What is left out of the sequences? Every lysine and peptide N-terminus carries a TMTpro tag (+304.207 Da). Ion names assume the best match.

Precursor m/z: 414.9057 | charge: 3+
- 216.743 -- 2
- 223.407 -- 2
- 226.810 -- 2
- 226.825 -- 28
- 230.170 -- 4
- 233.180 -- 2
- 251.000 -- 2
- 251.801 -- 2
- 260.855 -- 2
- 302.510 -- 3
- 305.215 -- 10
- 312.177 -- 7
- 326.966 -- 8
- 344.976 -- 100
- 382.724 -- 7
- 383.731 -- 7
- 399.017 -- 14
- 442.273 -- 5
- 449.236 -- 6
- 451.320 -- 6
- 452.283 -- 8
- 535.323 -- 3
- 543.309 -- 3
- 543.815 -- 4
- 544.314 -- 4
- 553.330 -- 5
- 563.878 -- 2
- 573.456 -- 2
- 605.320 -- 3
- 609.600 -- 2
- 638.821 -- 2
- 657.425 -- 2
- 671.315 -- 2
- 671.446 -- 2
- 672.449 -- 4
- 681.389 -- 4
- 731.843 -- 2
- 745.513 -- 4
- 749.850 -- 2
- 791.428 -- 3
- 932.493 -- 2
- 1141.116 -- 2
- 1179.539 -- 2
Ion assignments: 305.215 [cleaved tag], 312.177 [y(2)], 449.236 [y(3)], 452.283 [b(1)], 535.323 [b(2)-H2O], 553.330 [b(2)], 681.389 [b(3)], 791.428 [y(6)]
Plausible peptides:
#1 FTQIHHR: high, 90%
Modifications: only the fixed ones | Elemental formula: C50[13C]7H88N16[15N]2O13 | Calculated mass: 1241.6954 Da | Share of listed intensity explained: 16% | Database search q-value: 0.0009 | Neutral mass: 1241.695 Da

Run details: Digest: trypsin. The measurements were made on Orbitrap Fusion Lumos.